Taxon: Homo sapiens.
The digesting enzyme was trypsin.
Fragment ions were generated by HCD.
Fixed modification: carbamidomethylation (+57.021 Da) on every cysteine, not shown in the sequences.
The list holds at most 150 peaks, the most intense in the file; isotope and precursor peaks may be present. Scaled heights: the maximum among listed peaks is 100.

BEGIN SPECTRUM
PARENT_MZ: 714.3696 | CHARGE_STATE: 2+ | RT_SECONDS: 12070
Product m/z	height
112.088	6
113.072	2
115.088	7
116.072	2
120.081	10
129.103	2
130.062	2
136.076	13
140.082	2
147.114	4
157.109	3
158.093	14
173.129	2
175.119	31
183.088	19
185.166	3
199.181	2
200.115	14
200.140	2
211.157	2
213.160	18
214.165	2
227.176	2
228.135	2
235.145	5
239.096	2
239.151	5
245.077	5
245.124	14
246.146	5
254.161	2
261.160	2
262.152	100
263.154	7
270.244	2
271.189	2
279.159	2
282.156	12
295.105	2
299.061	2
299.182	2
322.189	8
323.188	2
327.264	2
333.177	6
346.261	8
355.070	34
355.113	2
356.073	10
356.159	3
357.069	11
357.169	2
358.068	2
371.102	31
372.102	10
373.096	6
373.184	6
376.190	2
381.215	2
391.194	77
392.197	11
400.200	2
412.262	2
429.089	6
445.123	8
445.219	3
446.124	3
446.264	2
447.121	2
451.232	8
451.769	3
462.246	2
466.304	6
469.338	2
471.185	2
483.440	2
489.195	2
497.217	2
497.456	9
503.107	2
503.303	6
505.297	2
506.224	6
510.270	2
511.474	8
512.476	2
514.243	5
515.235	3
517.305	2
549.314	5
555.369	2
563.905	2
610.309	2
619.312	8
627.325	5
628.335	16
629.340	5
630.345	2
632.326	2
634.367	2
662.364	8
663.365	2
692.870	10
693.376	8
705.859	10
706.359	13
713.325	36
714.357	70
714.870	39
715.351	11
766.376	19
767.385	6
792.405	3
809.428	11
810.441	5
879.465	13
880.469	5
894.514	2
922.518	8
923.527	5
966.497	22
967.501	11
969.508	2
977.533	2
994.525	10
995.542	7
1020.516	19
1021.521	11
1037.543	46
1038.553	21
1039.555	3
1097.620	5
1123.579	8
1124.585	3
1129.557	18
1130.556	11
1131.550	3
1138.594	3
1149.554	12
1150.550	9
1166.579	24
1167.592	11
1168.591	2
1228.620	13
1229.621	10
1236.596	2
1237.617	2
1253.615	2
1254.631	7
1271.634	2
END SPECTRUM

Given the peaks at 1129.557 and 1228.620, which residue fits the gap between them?
The interval measures 99.063 and matches valine (V), residue mass 99.068.

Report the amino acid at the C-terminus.
R (arginine).

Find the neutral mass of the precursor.
Evaluating 2 × (m/z − 1.00728) gives 1426.725 Da.

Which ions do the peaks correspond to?
y1 175.119 | y2 262.152 | y3 391.194 | y4 506.224 | y5 619.312 | y6 766.376 | y7 879.465 | y8 966.497 | y9 1129.557 | y10 1228.620 | b1 200.115 | b2 299.182 | b3 462.246 | b5 662.364 | b6 809.428 | b7 922.518 | b8 1037.543 | b9 1166.579 | b10 1253.615 | y1-H2O 157.109 | y1-NH3 158.093 | y2-NH3 245.124 | y3-H2O 373.184 | y4-NH3 489.195 | b2-NH3 282.156 | b3-NH3 445.219 | b6-NH3 792.405 | b8-NH3 1020.516 | b8-H2O++ 510.270 | b9-NH3 1149.554 | b10-NH3 1236.596 | a2 271.189 | a5 634.367 | a9 1138.594 | parent-NH3++ 705.859 | DE internal 245.077 | LF internal 261.160 | FLD internal 376.190 | immonium R-NH3 112.088 | immonium F 120.081 | immonium Y 136.076 | y2 isotope 263.154 | y3 isotope 392.197 | b5 isotope 663.365 | parent-NH3++ isotope 706.359 | y6 isotope 767.385 | y7 isotope 880.469 | b7 isotope 923.527 | y8 isotope 967.501 | b8-NH3 isotope 1021.521 | b8 isotope 1038.553 | b8 2nd isotope 1039.555 | y9 isotope 1130.556 | y9 2nd isotope 1131.550 | b9-NH3 isotope 1150.550 | b9 isotope 1167.592 | b9 2nd isotope 1168.591 | y10 isotope 1229.621

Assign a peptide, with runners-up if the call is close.
[Carbamyl]-RVYSLFLDESR
Conf.: secure

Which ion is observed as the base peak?
That's y2 at m/z 262.152, in other words the last 2 residues (SR), charge 1+.

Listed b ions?
b1, b2, b3, b5, b6, b7, b8, b9 and b10.

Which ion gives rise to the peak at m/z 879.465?
m/z: 879.465 | Ion: y7 | Description: the last 7 residues (LFLDESR), charge 1+

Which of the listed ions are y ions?
y1, y2, y3, y4, y5, y6, y7, y8, y9 and y10.